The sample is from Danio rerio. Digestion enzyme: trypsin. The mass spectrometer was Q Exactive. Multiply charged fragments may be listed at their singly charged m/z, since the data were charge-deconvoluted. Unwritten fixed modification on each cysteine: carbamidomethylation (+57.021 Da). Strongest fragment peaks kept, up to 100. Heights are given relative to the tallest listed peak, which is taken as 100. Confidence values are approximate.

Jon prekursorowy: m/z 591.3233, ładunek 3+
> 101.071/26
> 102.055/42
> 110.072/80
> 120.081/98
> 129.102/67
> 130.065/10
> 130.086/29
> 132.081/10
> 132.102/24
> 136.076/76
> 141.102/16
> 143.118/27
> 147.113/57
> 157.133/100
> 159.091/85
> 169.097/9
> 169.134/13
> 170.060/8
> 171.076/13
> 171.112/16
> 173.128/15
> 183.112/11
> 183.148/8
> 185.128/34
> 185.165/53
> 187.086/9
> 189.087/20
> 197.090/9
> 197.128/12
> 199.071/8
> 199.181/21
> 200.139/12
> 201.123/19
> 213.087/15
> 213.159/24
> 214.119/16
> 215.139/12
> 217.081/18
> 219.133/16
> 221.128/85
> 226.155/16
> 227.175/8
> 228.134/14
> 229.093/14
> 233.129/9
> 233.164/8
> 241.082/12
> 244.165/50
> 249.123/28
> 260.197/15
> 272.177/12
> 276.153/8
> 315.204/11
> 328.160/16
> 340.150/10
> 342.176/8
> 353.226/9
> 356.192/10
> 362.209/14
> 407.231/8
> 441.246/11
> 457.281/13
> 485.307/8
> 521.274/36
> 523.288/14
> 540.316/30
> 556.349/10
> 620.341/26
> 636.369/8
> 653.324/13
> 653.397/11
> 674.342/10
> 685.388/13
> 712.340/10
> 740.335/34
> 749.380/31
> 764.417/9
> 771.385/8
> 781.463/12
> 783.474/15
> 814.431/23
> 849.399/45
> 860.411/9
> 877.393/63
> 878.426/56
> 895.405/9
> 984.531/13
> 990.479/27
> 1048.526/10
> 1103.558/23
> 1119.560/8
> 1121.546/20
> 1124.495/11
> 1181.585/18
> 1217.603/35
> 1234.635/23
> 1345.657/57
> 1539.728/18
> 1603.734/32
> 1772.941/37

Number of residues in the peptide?
Residue count: 16.

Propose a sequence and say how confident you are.
LVVNNIAGIEEVNM(ox)IK, probability 99%

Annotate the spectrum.
102.055 immonium E | 129.102 y(1)-H2O | 130.086 y(1)-NH3 | 147.113 y(1) | 185.165 a(2) | 213.159 b(2) | 260.197 y(2) | 407.231 y(3) | 521.274 y(4) | 523.288 b(5)-NH3 | 540.316 b(5) | 620.341 y(5) | 636.369 b(6)-NH3 | 653.397 b(6) | 685.388 y(6)-CH4SO | 749.380 y(6) | 781.463 b(8) | 814.431 y(7)-CH4SO | 860.411 y(7)-H2O | 878.426 y(7) | 984.531 y(9)-CH4SO | 1048.526 y(9) | 1119.560 y(10)

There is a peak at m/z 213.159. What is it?
The peak at m/z 213.159 belongs to b(2), i.e. the first 2 residues (LV), charge 1+.